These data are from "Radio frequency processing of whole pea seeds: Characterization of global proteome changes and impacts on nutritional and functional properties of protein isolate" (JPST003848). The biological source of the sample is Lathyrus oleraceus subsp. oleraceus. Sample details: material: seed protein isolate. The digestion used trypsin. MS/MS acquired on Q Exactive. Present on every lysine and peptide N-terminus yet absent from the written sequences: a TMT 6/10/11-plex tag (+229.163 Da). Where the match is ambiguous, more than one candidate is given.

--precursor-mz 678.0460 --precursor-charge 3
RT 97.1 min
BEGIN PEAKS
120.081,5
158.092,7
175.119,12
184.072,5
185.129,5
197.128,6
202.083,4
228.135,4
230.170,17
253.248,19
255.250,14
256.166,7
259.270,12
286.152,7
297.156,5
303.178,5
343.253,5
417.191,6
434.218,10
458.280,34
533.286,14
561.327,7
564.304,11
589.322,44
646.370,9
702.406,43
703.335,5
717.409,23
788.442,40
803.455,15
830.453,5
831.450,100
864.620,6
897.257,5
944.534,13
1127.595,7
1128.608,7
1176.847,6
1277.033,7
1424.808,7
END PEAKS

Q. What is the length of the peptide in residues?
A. Length: 17 residues.

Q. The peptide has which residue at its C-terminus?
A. That is arginine (R).

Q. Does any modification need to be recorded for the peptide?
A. Modifications to report: none.

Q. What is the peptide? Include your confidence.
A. IDMLEINSVAALVMAGR
Posterior probability: 0.99

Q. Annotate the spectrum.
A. 175.119 -> y1; 303.178 -> y3; 434.218 -> y4; 533.286 -> y5; 646.370 -> y6; 717.409 -> y7; 788.442 -> y8; 343.253 -> b1; 458.280 -> b2; 589.322 -> b3; 702.406 -> b4; 831.450 -> b5; 944.534 -> b6; 158.092 -> y1-NH3; 286.152 -> y3-NH3; 417.191 -> y4-NH3; 1127.595 -> b8-H2O; 561.327 -> a3; 803.455 -> a5; 184.072 -> internal NS-H2O; 185.129 -> internal AL; 202.083 -> internal NS; 228.135 -> internal IN; 256.166 -> internal AAL; 230.170 -> cleaved tag; 1128.608 -> b8-H2O isotope

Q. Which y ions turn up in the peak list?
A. y1, y3, y4, y5, y6, y7 and y8.